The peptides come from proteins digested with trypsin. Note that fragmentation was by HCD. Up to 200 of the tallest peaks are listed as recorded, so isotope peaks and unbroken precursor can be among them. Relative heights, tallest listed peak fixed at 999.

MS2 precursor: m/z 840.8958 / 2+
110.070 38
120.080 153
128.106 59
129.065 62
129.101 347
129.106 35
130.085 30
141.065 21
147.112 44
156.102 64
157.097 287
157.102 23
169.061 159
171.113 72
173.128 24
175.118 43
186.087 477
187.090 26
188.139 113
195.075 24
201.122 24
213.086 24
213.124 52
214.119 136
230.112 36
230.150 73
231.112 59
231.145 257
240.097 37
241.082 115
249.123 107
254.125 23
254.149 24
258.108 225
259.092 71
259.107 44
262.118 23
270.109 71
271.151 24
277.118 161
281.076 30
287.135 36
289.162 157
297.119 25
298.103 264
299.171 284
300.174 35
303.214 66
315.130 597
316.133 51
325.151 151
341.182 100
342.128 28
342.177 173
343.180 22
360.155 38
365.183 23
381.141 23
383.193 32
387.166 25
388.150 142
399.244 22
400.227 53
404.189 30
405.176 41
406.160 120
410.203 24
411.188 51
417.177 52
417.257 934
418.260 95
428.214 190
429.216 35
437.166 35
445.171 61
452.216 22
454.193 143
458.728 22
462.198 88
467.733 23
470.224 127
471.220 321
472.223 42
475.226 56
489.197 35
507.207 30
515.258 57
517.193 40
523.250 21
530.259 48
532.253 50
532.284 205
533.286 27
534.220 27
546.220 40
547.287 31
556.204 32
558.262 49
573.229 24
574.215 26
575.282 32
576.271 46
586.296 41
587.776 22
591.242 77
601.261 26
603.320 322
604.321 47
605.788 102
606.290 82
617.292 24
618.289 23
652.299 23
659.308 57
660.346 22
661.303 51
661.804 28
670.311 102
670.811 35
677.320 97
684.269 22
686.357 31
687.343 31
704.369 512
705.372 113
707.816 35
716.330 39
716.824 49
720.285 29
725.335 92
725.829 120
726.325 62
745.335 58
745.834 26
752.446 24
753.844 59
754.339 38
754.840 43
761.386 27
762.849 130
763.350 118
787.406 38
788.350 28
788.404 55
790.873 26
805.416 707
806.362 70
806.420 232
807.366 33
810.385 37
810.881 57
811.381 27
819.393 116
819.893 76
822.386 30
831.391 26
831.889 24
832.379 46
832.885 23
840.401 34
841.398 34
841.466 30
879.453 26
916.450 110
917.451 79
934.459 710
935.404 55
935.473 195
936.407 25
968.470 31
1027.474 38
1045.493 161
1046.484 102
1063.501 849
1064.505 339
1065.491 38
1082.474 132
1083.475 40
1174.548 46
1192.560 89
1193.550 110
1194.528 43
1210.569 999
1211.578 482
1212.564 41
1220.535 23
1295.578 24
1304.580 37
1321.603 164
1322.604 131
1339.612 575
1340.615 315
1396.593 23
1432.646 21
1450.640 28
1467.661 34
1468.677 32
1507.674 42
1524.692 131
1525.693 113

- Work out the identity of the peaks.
  immonium F (120.080); a1 (129.101); y1-NH3 (130.085); y1 (147.112); b1 (157.097); int GQ (186.087); int GQ isotope (187.090); b2 (214.119); int QE-CO (230.112); int QE-H2O (240.097); int EE-H2O (241.082); int EF-CO (249.123); int QE (258.108); int EE (259.092); int EF-H2O (259.107); int NR (271.151); int EF (277.118); int GQE-H2O (297.119); y2 (303.214); int GQE (315.130); int GQE isotope (316.133); b3-NH3 (325.151); b3 (342.177); b3 isotope (343.180); int QEF-H2O (387.166); int EFE-H2O (388.150); y3-H2O (399.244); y3-NH3 (400.227); int QEF (405.176); int EFE (406.160); y3 (417.257); y3 isotope (418.260); b4-NH3 (454.193); y8-H2O^2 (458.728); int GQEF (462.198); y8^2 (467.733); b4 (471.220); b4 isotope (472.223); int FEET (507.207); y4-NH3 (515.258); y9-H2O^2 (523.250); y9^2 (532.253); y4 (532.284); y4 isotope (533.286); int QEFE (534.220); y5-NH3 (586.296); b5-NH3 (601.261); y5 (603.320); y5 isotope (604.321); y10^2 (605.788); y10^2 isotope (606.290); y11-H2O^2 (661.303); y11-H2O^2 isotope (661.804); y11^2 (670.311); y11^2 isotope (670.811); y6-H2O (686.357); y6-NH3 (687.343); y6 (704.369); y6 isotope (705.372); y12-H2O^2 (725.335); y12-NH3^2 (725.829); y12-NH3^2 isotope (726.325); y13-H2O^2 (753.844); y13-H2O^2 isotope (754.339); y13-H2O^2 2nd isotope (754.840); y13^2 (762.849); y13^2 isotope (763.350); y7-H2O (787.406); y7 (805.416); y7 isotope (806.420); precursor-NH3^2 (832.379); precursor-NH3^2 isotope (832.885); y8-H2O (916.450); y8-H2O isotope (917.451); y8 (934.459); y9-H2O (1045.493); y9-NH3 (1046.484); y9 (1063.501); y9 isotope (1064.505); y10-H2O (1192.560); y10-NH3 (1193.550); y10 (1210.569); y10 isotope (1211.578); y11-H2O (1321.603); y11-H2O isotope (1322.604); y11 (1339.612); y11 isotope (1340.615); y12-NH3 (1450.640); y12 (1467.661); y13-NH3 (1507.674); y13 (1524.692); y13 isotope (1525.693)

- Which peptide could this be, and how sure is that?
  [Carbamyl]-LGQEFEETTADNRK [very high]